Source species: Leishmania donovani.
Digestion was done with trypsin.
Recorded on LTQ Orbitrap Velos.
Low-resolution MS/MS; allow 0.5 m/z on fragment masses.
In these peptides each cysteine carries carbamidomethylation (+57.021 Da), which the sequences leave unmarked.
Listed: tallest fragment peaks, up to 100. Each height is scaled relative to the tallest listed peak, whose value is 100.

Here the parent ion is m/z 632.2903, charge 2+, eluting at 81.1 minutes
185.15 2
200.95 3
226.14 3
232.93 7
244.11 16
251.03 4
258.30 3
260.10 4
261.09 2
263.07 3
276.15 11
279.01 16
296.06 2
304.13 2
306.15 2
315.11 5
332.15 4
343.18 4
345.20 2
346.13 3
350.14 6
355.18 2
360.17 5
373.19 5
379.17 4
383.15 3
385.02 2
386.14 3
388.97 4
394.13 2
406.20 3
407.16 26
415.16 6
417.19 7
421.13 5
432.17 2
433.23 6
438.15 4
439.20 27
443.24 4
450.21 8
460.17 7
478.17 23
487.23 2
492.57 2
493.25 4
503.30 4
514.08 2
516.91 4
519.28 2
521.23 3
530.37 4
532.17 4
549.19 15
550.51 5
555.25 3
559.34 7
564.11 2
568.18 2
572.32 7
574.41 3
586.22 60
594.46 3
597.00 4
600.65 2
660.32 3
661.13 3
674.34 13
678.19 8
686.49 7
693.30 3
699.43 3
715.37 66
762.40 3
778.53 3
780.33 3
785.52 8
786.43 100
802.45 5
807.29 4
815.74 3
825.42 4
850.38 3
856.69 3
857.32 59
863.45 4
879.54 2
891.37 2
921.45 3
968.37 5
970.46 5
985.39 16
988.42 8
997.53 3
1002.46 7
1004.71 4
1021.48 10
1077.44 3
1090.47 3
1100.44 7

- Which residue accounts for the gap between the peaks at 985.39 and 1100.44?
  gap=115.05; residue=aspartate (D); residue mass=115.03

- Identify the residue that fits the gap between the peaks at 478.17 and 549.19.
  Difference 71.02, in line with alanine (A) (residue mass 71.04).

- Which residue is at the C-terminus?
  Arginine, i.e. R.

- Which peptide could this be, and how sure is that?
  YDQAAEFYTR, probability 0.99

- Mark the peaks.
  276.15 → y2+ +TR
439.20 → y3+ +Y
586.22 → y4+ +F
715.37 → y5+ +E
786.43 → y6+ +A
857.32 → y7+ +A
985.39 → y8+ +Q
1100.44 → y9+ +D
279.01 → b2+ +YD
407.16 → b3+ +Q
478.17 → b4+ +A
549.19 → b5+ +A
678.19 → b6+ +E
988.42 → b8+ +FY
460.17 → b4-H2O+
532.17 → b5-NH3+
660.32 → b6-H2O+
807.29 → b7-H2O+
970.46 → b8-H2O+
251.03 → a2+
379.17 → a3+
450.21 → a4+

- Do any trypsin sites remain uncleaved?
  Count: 0.

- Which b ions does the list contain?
  b2, b3, b4, b5, b6 and b8.

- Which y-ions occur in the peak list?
  y2, y3, y4, y5, y6, y7, y8 and y9.